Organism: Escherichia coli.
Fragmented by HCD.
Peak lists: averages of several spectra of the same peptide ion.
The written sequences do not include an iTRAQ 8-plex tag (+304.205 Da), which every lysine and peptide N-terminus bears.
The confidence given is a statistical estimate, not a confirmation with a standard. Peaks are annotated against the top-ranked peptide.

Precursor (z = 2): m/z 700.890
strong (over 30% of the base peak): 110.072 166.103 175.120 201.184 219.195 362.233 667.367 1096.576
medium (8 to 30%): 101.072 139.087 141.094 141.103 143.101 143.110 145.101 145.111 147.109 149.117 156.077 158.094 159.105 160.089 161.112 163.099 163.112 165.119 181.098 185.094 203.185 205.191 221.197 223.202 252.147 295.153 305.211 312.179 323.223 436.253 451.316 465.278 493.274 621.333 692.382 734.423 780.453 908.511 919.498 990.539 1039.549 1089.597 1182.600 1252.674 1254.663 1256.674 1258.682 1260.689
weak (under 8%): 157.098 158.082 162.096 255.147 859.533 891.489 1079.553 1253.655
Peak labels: 175.12 y1; 312.18 y2; 667.37 y7; 780.45 y8; 908.51 y9; 1039.55 y10; 362.23 b1; 493.27 b2; 621.33 b3; 734.42 b4; 919.50 b7; 990.54 b8; 1089.60 b9; 158.09 y1-NH3; 295.15 y2-NH3; 891.49 y9-NH3; 465.28 a2; 692.38 p-NH3^2; 101.07 Imm-Q; 110.07 Imm-H; 305.21 tag ion
Assignment: GMQIGGAAVHR
Assignment confidence: 0.99
Matched intensity: 37%; Order not fixed by the main ion series: G5-A7